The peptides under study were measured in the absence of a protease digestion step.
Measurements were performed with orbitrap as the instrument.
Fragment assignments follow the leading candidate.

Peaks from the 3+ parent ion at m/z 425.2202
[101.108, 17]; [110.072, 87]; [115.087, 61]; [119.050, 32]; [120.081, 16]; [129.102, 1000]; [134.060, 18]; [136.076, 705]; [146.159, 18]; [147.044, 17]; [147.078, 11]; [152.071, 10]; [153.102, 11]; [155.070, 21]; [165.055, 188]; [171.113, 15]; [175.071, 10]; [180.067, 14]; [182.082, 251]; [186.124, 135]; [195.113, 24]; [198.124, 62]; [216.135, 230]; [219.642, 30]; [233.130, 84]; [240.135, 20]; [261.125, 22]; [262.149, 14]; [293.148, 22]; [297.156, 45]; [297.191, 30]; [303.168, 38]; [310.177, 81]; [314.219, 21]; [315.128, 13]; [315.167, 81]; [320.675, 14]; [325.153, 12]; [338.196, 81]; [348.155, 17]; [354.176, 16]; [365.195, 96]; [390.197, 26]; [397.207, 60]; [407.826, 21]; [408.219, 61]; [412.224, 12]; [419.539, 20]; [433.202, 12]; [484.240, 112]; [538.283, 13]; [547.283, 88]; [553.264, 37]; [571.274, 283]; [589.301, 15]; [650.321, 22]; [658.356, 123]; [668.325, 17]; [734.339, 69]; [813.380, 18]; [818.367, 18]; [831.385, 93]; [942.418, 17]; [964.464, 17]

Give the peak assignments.
y1 (182.082), y2 (310.177), y3 (397.207), y4 (484.240), y5 (571.274), y6 (734.339), y7 (831.385), b2 (186.124), b3 (314.219), b9 (964.464), y2-NH3 (293.148), y2-NH3++ (147.078), y5-H2O (553.264), y7-H2O (813.380), y8-H2O (942.418), b3-NH3 (297.191), b5-NH3++ (262.149), b10-NH3++ (538.283), a1 (101.108), precursor-NH3+++ (419.539), internal SS (175.071), internal SK-H2O (198.124), internal SK (216.135), internal PY-CO (233.130), internal PY (261.125), internal GKE-H2O (297.156), internal SSK (303.168), internal GKE (315.167), internal PYS (348.155), internal SSSK (390.197), imm(Y) (136.076)

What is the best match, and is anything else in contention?
KGKEPYSSSKY
Assignment confidence: 99%

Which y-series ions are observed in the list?
y1, y2, y3, y4, y5, y6 and y7.

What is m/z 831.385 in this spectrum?
The peak at m/z 831.385 is y7: the last 7 residues (PYSSSKY), charge 1+.